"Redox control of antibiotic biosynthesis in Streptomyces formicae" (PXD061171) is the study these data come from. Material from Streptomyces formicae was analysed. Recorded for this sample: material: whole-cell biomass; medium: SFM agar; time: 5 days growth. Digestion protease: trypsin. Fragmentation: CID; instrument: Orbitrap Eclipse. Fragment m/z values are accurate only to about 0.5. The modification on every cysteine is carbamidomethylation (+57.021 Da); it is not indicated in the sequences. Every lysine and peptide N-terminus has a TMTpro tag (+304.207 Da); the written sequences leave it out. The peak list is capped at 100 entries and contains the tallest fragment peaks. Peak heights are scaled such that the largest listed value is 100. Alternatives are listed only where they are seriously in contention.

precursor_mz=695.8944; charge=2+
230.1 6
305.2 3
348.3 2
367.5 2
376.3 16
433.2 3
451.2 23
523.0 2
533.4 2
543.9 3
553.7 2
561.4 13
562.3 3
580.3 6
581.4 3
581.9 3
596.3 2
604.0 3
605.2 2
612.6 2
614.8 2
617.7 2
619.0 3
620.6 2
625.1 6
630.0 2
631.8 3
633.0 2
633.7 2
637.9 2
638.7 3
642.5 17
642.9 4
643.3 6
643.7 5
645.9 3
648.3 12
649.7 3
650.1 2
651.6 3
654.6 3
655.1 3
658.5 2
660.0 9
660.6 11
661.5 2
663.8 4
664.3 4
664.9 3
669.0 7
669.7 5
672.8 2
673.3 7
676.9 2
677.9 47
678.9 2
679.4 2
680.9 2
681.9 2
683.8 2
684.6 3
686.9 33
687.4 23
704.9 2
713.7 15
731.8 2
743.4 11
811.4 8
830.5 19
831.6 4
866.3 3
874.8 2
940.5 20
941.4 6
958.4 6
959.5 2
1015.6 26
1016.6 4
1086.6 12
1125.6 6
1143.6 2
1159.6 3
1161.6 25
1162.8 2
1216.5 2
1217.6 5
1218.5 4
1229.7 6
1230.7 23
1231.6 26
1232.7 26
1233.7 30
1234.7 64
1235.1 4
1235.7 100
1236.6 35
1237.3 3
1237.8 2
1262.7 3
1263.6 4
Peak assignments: 451.2 y1+ | 580.3 y2+ | 743.4 y3+ | 830.5 y4+ | 958.4 y5+ | 1015.6 y6+ | 376.3 b1+ | 561.4 b3+ | 648.3 b4+ | 811.4 b5+ | 940.5 b6+ | 348.3 a1+ | 686.9 precursor-H2O++ | 581.4 y2+ isotope | 831.6 y4+ isotope | 959.5 y5+ isotope | 1016.6 y6+ isotope
Top hit: AGQSYEK, firm, 99%
Mods: only the fixed ones
Formula: C49[13C]14H101N11[15N]4O19
Calculated monoisotopic mass: 1389.7749 Da
Mass error: -0.5 ppm
Bonds covered: 6 of 6
Protein: Peptidase S8/S53 domain-containing protein (KY5_5080, A0A291QEW0)
Position in protein: 896-902
Order not fixed by the main ion series: none